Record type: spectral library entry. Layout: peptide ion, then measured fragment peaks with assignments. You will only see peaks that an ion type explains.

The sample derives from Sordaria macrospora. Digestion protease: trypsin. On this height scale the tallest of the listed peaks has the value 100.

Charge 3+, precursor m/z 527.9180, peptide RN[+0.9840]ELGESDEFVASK
120.081:54[immonium F] 129.102:46[y_1-18] 130.086:14[y_1-17] 147.113:27[y_1] 159.076:9[AS internal] 175.071:8[SD-28 internal] 187.071:33[GE internal] 203.066:22[SD internal]
216.134:11[y_2-18] 217.082:8[ES internal] 219.149:17[FV-28 internal] 234.145:50[y_2] 245.076:14[N[+0.9840]E internal] 247.144:12[FV internal] 272.134:72[b_2] 305.181:70[y_3]
332.108:11[ESD internal] 392.145:9[DEF internal] 401.177:89[b_3] 404.250:43[y_4] 479.177:9[SDEF internal] 486.265:23[a_4] 514.261:60[b_4] 543.291:6[a_5]
551.319:58[y_5] 571.283:100[b_5] 662.349:16[y_6-18] 672.331:24[a_6] 680.362:43[y_6] 700.327:95[b_6] 769.347:8[b_7-18] 777.371:6[y_7-18]
787.356:11[b_7] 795.385:41[y_7] 864.407:20[y_8-18] 882.418:56[y_8] 884.366:7[b_8-18] 902.384:20[b_8] 1013.411:5[b_9-18] 1031.428:28[b_9]
1178.497:7[b_10]
How sure: almost certain, 99%

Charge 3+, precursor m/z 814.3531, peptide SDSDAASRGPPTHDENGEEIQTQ
175.070:2[a_2] 187.071:2[DA internal] 203.065:6[b_2] 230.113:15[y_2-18] 231.097:8[y_2-17] 242.149:1[IQ internal] 248.124:54[y_2] 358.169:12[y_3-18]
359.154:3[y_3-17] 376.180:5[y_3] 476.154:1[b_5] 697.795:2[b_14(2+)] 762.322:2[b_15(2+)] 790.327:9[b_8] 808.677:3[parent-17(3+)] 847.349:13[b_9]
912.365:8[b_18(2+)] 944.397:3[b_10] 967.896:2[b_19-18(2+)] 968.376:8[b_19-17(2+)] 1033.434:6[b_20(2+)] 1041.453:3[b_11] 1088.949:2[b_21-17(2+)] 1097.471:5[b_21(2+)]
1139.481:4[b_22-17(2+)] 1142.499:7[b_12] 1279.551:7[b_13] 1394.581:3[b_14] 1694.692:6[b_17] 1952.779:100[b_19] 2047.874:7[b_20-18]
How sure: almost certain, 99%

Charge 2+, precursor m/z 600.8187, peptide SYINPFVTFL
86.094:30[immonium L/I] 120.081:100[immonium F] 132.102:22[y_1] 136.076:5[immonium Y] 183.113:2[VT-18 internal] 200.140:1[IN-28 internal] 201.123:2[VT internal] 212.104:3[NP internal]
217.133:10[PF-28 internal] 221.129:31[TF-28 internal] 223.108:39[a_2] 228.134:5[IN internal] 231.114:1[TF-18 internal] 245.129:20[PF internal] 249.123:20[TF internal] 251.102:26[b_2]
279.170:30[y_2] 344.196:14[PFV internal] 346.177:2[b_3-18] 359.171:10[NPF internal] 364.188:6[b_3] 380.216:3[y_3] 391.197:3[YIN internal] 445.243:7[PFVT internal]
458.240:6[NPFV internal] 472.255:1[INPF internal] 478.230:6[b_4] 558.258:2[b_5-17] 575.282:4[b_5] 592.315:1[PFVTF internal] 722.346:4[b_6] 723.410:2[y_6]
804.398:1[b_7-17] 821.420:2[b_7] 904.460:2[b_8-18]
How sure: almost certain, 99%